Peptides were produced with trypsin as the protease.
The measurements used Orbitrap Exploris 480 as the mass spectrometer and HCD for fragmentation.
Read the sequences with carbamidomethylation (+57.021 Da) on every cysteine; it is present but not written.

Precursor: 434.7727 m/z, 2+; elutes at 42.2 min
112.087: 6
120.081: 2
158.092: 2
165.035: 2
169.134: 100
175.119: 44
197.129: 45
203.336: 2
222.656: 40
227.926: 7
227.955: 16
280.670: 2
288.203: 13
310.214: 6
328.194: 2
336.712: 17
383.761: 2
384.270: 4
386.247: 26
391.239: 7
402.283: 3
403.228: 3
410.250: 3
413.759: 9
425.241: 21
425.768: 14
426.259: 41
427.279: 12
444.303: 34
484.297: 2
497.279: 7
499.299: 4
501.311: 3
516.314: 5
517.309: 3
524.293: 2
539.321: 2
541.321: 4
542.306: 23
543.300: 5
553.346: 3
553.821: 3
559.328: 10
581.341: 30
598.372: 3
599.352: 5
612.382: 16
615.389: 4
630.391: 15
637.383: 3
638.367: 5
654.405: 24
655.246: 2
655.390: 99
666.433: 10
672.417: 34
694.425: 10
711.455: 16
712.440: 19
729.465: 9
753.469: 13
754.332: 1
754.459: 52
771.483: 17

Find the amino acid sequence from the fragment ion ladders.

The precursor, m/z 434.7727 with charge state 2+, has neutral mass 867.531 Da.

With water plus a proton (19.018) as the starting point, the y ladder from the C-terminus reads:
y1 175.119: +156.101 = R
y2 288.203: +113.084 = L/I
y3 444.303: +156.100 = R
y4 559.328: +115.025 = D
y5 672.417: +113.089 = L/I
y6 771.483: +99.066 = V
Taking the last y ion from MH+ leaves 97.06 = P

Beginning at a proton (1.007), read the b ions from the N-terminus:
b2 197.129: +196.122 = a gap that could be P + V
b3 310.214: +113.085 = L/I
b4 425.241: +115.027 = D
b5 581.341: +156.100 = R
b6 694.425: +113.084 = L/I
Whole peptide (MH+, less water) minus the last b ion: 156.10 = R

The peptide in the match is PVLDRIR, at 867.529 Da by calculation. The masses do not tell L from I, so that choice is not read from the ladders.

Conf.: confident, 99%
Fragment ions: y1 at 175.119, y2 at 288.203, y3 at 444.303, y4 at 559.328, y5 at 672.417, y5 2+ at 336.712, y6 at 771.483, y6 2+ at 386.247, b2 at 197.129, b3 at 310.214, b4 at 425.241, b5 at 581.341, b6 at 694.425, y1-NH3 at 158.092, y3-NH3 at 427.279, y4-H2O at 541.321, y4-NH3 at 542.306, y5-H2O at 654.405, y5-NH3 at 655.390, y5-NH3 2+ at 328.194, y6-H2O at 753.469, y6-NH3 at 754.459, a2 at 169.134, a5 at 553.346, a6 at 666.433, prec-H2O 2+ at 425.768, prec-NH3 2+ at 426.259, Imm-R-NH3 at 112.087